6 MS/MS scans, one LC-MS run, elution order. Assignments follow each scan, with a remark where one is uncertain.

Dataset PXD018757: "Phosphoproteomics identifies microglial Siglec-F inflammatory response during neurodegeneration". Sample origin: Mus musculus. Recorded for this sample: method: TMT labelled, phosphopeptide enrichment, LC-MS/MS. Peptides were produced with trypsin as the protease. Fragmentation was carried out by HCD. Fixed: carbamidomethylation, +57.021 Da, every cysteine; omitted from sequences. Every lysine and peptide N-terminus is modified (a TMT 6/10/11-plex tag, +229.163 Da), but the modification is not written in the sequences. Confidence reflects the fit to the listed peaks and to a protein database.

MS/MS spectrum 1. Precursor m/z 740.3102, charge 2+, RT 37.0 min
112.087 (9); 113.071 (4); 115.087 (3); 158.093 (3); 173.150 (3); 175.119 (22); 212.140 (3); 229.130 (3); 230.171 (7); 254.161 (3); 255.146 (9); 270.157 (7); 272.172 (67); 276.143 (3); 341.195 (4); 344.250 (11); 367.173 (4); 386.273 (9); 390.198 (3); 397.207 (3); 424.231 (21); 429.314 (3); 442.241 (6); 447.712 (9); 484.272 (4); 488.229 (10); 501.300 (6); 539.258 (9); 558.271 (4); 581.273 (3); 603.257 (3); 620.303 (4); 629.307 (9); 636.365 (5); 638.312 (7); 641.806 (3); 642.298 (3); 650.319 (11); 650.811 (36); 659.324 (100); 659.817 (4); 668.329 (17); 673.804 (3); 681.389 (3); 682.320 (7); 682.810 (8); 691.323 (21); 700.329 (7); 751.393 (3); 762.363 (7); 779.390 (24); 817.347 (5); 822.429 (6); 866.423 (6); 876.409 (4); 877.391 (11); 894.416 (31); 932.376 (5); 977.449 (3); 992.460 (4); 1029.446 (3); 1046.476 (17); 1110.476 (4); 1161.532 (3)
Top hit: RDYDDM[Oxidation]S[Phospho]PR - very high, 99%
Elemental formula: C54[13C]4H92N16[15N]O24PS
Calculated monoisotopic mass: 1478.6064 Da
Mass error: -0.4 ppm
Explained intensity: 45%
Bonds covered: 6 of 8
Ion assignments:
175.119: y_1
272.172: y_2
386.273: b_1
501.300: b_2
779.390: b_4
390.198: b_4++
894.416: b_5
447.712: b_5++
158.093: y_1-NH3
254.161: y_2-H2O
255.146: y_2-NH3
341.195: y_3-H3PO4
488.229: y_4-H3PO4
603.257: y_5-H3PO4
484.272: b_2-NH3
762.363: b_4-NH3
876.409: b_5-H2O
877.391: b_5-NH3
977.449: b_6-CH4SO
1110.476: b_7-H3PO4
636.365: a_3
751.393: a_4
866.423: a_5
691.323: precursor-H3PO4++
112.087: immonium R-NH3
230.171: intact tag

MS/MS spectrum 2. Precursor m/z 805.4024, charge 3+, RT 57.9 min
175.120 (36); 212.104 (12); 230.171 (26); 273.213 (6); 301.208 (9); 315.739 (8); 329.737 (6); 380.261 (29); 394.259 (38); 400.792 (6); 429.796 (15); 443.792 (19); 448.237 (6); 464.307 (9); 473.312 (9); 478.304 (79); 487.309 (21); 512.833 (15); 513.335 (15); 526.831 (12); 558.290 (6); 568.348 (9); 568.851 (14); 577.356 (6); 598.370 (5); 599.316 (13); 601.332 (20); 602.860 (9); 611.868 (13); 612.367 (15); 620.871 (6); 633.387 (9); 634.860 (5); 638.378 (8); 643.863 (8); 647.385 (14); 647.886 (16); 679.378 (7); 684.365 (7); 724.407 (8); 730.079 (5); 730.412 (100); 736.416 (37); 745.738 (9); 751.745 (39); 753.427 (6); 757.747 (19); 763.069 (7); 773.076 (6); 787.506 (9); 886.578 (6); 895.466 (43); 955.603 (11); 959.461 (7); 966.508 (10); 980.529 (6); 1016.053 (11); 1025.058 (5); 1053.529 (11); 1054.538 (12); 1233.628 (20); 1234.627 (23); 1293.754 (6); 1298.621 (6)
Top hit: AKEVS[Phospho]PM[Oxidation]SAPNM[Oxidation]PSIER - high, 95%
Elemental formula: C93[13C]8H171N24[15N]2O35PS2
Calculated monoisotopic mass: 2413.1788 Da
Mass error: +2.7 ppm
Explained intensity: 39%
Bonds covered: 7 of 16
Ion assignments:
175.120: y_1
601.332: y_5
959.461: y_8
301.208: b_1
329.737: b_2++
787.506: b_3
394.259: b_3++
886.578: b_4
443.792: b_4++
684.365: y_6-CH4SO
895.466: y_8-CH4SO
966.508: y_9-CH4SO
1053.529: y_10-CH4SO
955.603: b_5-H3PO4
478.304: b_5-H3PO4++
526.831: b_6-H3PO4++
643.863: b_8-H3PO4++
679.378: b_9-H3PO4++
273.213: a_1
230.171: intact tag
1054.538: y_10-CH4SO 13C

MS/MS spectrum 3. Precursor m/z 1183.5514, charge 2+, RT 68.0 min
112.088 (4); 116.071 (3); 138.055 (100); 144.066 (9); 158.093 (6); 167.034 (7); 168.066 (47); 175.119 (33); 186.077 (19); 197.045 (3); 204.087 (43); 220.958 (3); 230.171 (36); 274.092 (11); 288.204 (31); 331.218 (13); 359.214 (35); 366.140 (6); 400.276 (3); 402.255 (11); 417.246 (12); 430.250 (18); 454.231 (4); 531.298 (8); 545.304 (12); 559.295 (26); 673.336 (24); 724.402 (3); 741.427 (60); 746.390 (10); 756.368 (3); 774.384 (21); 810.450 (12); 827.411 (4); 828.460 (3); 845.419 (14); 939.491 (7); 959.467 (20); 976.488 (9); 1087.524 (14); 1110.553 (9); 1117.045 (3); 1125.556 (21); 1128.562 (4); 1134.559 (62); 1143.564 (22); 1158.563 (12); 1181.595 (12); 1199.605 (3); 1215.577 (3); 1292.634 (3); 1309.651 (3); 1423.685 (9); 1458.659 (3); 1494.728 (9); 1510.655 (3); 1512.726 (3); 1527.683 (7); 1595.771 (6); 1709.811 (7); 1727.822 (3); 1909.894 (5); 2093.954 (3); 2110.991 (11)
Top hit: EAENTANQAGNES[Phospho]PVQELR - very high, 99%
Elemental formula: C90[13C]4H154N28[15N]O40P
Calculated monoisotopic mass: 2365.0750 Da
Mass error: +5.6 ppm
Explained intensity: 63%
Bonds covered: 16 of 18
Ion assignments:
175.119: y_1
288.204: y_2
417.246: y_3
545.304: y_4
741.427: y_6
359.214: b_1
430.250: b_2
559.295: b_3
673.336: b_4
774.384: b_5
845.419: b_6
959.467: b_7
1087.524: b_8
1158.563: b_9
1215.577: b_10
1458.659: b_12
158.093: y_1-NH3
724.402: y_6-NH3
810.450: y_7-H3PO4
939.491: y_8-H3PO4
1110.553: y_10-H3PO4
1181.595: y_11-H3PO4
1309.651: y_12-H3PO4
1423.685: y_13-H3PO4
1494.728: y_14-H3PO4
1595.771: y_15-H3PO4
1709.811: y_16-H3PO4
1909.894: y_18-H3PO4
756.368: b_5-H2O
827.411: b_6-H2O
1527.683: b_13-H3PO4
331.218: a_1
402.255: a_2
531.298: a_3
746.390: a_5
1134.559: precursor-H3PO4++
454.231: internal PVQE
112.088: immonium R-NH3
230.171: intact tag

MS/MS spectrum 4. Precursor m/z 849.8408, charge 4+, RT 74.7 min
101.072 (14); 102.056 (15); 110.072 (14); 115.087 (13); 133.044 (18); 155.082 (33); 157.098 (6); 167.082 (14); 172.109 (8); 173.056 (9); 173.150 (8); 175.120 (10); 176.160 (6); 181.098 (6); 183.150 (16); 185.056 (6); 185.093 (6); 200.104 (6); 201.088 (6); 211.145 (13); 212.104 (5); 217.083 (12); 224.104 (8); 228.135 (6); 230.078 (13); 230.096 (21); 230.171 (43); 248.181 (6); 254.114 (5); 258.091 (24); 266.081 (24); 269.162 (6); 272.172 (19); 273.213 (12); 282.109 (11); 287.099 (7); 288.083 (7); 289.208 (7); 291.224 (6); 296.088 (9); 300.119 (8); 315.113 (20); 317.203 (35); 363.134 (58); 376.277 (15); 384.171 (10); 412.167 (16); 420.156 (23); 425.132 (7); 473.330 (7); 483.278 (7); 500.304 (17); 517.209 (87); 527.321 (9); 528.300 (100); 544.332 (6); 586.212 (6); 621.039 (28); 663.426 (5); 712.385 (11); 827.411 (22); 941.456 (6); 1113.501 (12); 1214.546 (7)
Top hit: SPNPSDGGGDTPLAQS[Phospho]DEEDGDDGGAEPGPCS - moderate, 65% or SPNPSDGGGDT[Phospho]PLAQSDEEDGDDGGAEPGPCS - very low, 20%
Ion assignments for the first candidate:
266.081: y_2
363.134: y_3
420.156: y_4
517.209: y_5
317.203: b_1
528.300: b_3
712.385: b_5
827.411: b_6
941.456: b_8
1113.501: b_10
1214.546: b_11
289.208: a_1
500.304: a_3
155.082: internal PG
157.098: internal PS-CO
167.082: internal PS-H2O
172.109: internal AQ-CO
173.056: internal DG
183.150: internal PL-CO
185.093: internal PS
200.104: internal AQ
201.088: internal AE
211.145: internal PL
212.104: internal PN
217.083: internal DT
230.078: internal DGG
230.096: internal PC-CO
258.091: internal PC
282.109: internal PSD-H2O
287.099: internal DGGG
288.083: internal DGD
300.119: internal PSD
315.113: internal GPC
412.167: internal PGPC
101.072: immonium Q
102.056: immonium E
133.044: immonium C(cam)
230.171: intact tag

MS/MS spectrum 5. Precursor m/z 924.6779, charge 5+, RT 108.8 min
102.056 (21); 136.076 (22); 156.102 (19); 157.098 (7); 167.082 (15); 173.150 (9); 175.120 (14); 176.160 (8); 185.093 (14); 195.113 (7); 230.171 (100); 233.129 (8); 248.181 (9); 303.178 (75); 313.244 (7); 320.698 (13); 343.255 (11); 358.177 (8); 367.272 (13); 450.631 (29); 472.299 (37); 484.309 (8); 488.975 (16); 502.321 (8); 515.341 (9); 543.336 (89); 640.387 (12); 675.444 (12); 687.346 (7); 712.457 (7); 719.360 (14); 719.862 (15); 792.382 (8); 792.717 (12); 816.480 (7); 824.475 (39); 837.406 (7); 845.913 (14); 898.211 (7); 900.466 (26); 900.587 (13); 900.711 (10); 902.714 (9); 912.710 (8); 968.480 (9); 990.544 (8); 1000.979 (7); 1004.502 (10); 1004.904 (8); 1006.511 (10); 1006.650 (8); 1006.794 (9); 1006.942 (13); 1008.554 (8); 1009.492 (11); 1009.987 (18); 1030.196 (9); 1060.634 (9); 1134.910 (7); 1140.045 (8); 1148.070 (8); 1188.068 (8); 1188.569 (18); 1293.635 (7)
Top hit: LEAPPSPSLGSGLGSKPLPPYPTEPSS[Phospho]PERSPPSPATDQR - moderate, 70% or LEAPPSPSLGSGLGSKPLPPYPTEPS[Phospho]SPERSPPSPATDQR - very low, 15%
Ion assignments for the first candidate:
175.120: y_1
303.178: y_2
687.346: y_6
968.480: y_9
719.360: y_13++
343.255: b_1
472.299: b_2
543.336: b_3
640.387: b_4
824.475: b_6
1008.554: b_8
845.913: y_16-H3PO4++
1009.492: y_19-H3PO4++
1188.068: y_22-H3PO4++
990.544: b_8-H2O
515.341: a_3
358.177: internal PPY
484.309: internal GSK-H2O
502.321: internal GSK
102.056: immonium E
136.076: immonium Y
230.171: intact tag
719.862: y_13++ 13C
1009.987: y_19-H3PO4++ 13C
1188.569: y_22-H3PO4++ 13C

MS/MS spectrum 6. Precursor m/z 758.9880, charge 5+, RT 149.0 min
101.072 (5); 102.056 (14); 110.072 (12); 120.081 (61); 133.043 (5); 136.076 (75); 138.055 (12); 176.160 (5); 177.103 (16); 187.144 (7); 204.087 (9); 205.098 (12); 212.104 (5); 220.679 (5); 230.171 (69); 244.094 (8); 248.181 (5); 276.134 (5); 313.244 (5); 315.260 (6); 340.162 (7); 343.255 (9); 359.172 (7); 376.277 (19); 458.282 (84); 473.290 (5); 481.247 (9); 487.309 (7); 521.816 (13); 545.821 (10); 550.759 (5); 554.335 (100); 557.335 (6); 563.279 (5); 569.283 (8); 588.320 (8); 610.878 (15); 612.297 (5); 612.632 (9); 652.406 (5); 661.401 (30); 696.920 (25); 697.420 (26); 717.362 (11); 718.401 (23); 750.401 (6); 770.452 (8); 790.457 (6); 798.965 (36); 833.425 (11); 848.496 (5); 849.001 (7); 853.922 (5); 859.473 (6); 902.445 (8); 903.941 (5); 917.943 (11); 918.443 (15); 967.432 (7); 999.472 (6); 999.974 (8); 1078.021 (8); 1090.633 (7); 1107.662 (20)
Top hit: LDPYDS[Phospho]SEDDKEYVGFATLPNQVHRK - moderate, 75% or LDPYDSS[Phospho]EDDKEYVGFATLPNQVHRK - very low, 20%
Ion assignments for the first candidate:
376.277: y_1
1107.662: y_7
554.335: y_7++
610.878: y_8++
661.401: y_9++
696.920: y_10++
770.452: y_11++
798.965: y_12++
848.496: y_13++
343.255: b_1
458.282: b_2
718.401: b_4
833.425: b_5
652.406: y_3-NH3
1090.633: y_7-NH3
545.821: y_7-NH3++
790.457: y_12-NH3++
902.445: b_6-H3PO4
917.943: b_12-H3PO4++
999.472: b_13-H3PO4++
315.260: a_1
177.103: internal GF-CO
205.098: internal GF
212.104: internal PN
276.134: internal GFA
340.162: internal PNQ
473.290: internal DK
487.309: internal KE
588.320: internal DDK
717.362: internal EDDK
101.072: immonium Q
102.056: immonium E
110.072: immonium H
120.081: immonium F
136.076: immonium Y
230.171: intact tag
697.420: y_10++ 13C
849.001: y_13++ 13C
918.443: b_12-H3PO4++ 13C
999.974: b_13-H3PO4++ 13C